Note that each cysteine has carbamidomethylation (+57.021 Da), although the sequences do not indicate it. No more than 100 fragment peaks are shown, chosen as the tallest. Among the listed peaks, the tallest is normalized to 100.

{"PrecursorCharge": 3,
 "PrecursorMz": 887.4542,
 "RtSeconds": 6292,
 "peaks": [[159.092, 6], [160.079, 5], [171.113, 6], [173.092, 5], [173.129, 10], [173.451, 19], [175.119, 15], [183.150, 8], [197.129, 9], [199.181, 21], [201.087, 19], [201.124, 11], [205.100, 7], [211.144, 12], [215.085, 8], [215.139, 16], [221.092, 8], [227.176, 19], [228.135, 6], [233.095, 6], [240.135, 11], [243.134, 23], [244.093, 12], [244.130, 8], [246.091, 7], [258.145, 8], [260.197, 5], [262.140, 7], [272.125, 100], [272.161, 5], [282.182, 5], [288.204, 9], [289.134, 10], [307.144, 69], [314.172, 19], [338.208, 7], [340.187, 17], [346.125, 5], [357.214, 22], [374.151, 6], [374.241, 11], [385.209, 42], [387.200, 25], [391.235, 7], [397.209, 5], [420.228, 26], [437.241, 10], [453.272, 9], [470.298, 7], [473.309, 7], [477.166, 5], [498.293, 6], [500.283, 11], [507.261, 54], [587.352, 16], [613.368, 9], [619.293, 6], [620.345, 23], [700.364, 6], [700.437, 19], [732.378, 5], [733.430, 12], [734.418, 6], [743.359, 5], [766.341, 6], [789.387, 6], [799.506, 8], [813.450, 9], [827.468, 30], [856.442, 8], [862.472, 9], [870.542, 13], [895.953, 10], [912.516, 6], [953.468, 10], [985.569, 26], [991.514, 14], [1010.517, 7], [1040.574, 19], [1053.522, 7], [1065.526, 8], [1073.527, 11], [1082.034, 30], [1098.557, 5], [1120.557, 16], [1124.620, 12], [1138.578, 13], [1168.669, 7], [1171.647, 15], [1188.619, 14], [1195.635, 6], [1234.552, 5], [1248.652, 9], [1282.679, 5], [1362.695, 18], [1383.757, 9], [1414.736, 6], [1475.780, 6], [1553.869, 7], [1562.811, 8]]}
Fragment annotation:
240.135 internal LGS-H2O
244.130 a3
258.145 internal LGS
272.125 b3
289.134 y2-H2O
307.144 y2
314.172 internal AEL
357.214 a4
385.209 b4
420.228 y3
470.298 a5
498.293 b5
507.261 y4
620.345 y5
733.430 y6
862.472 y7
895.953 y15^2
953.468 y16^2
991.514 y8
1053.522 y18^2
1073.527 y19-NH3^2
1082.034 y19^2
1120.557 y9
1138.578 y20^2
1248.652 y10
1362.695 y11
1475.780 y12
1562.811 y13
Call: AAELLGSLDNNSINKEEELLSLCK
Match confidence: 0.99
Modified residues: only the fixed ones
Chemical formula: C112H190N30O42S
Calculated monoisotopic mass: 2659.3375 Da
Precursor mass error: +1.2 ppm
Explained intensity: 45%
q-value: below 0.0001
Species: Fusobacterium nucleatum
Precursor neutral mass: 2659.341 Da
Order not shown by the fragments: A1-E3, S7-L8, C23-K24
Probable second peptide in the scan: MTEDQWDAVINVNLK [z=2] - b2 233.095, y2 260.197, y3 374.241, y4 473.309, b4 477.166, y5 587.352, y6 700.437, y7 799.506, y8 870.542, y9 985.569, y10 1171.647, y12 1414.736

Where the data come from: Source species: Fusobacterium nucleatum subsp. nucleatum ATCC 23726. Sample details: strain: ATCC 23726; material: cells; genome: NZ_CP028109.1. Digest: trypsin. Fragmentation: HCD; instrument: Orbitrap Fusion.